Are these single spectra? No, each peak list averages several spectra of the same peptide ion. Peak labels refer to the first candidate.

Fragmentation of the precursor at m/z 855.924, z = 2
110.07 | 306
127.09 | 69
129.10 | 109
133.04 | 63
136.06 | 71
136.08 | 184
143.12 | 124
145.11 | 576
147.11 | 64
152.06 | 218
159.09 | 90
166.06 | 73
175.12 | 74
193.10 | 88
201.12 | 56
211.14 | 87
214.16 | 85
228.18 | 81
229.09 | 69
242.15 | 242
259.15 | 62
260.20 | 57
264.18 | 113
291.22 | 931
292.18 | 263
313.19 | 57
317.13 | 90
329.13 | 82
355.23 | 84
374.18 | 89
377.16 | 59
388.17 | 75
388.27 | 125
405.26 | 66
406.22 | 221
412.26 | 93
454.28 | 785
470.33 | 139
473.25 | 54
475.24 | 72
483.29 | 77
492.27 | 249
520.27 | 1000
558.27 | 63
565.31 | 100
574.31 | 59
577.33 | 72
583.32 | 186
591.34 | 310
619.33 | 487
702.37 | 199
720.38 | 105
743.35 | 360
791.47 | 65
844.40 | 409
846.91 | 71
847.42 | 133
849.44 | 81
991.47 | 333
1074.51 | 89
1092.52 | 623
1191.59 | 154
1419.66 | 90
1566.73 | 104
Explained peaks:
- y1 +K(itraq4), 291.22
- y2 +Y, 454.28
- y3 +E, 583.32
- y4 +C(cam), 743.35
- y5 +T, 844.40
- y6 +F, 991.47
- y7 +T, 1092.52
- y8 +V, 1191.59
- b1 +(itraq4)-F, 292.18
- b2 +N, 406.22
- b3 +N, 520.27
- b4 +V, 619.33
- b5 +T, 720.38
- y3-H2O, 565.31
- y7-H2O, 1074.51
- b5-H2O, 702.37
- b6-H2O, 849.44
- a1, 264.18
- a3, 492.27
- a4, 591.34
- parent-H2O²⁺, 846.91
- parent-NH3²⁺, 847.42
- internal VT, 201.12
- internal NN, 229.09
- immonium C(cam), 133.04
- immonium Y, 136.08
- cleaved tag, 145.11
Match: (itraq4)-FNNVTFTC(cam)EYK(itraq4) (confidence 99%)
PTMs: an iTRAQ 4-plex tag on the N-terminus, carbamidomethylation on C8 and an iTRAQ 4-plex tag on K11
Formula: C72[13C]6H115N17[15N]2O22S
Bonds covered: 10 of 10

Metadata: The specimen is from Plasmodium falciparum. How were the ions fragmented? By HCD.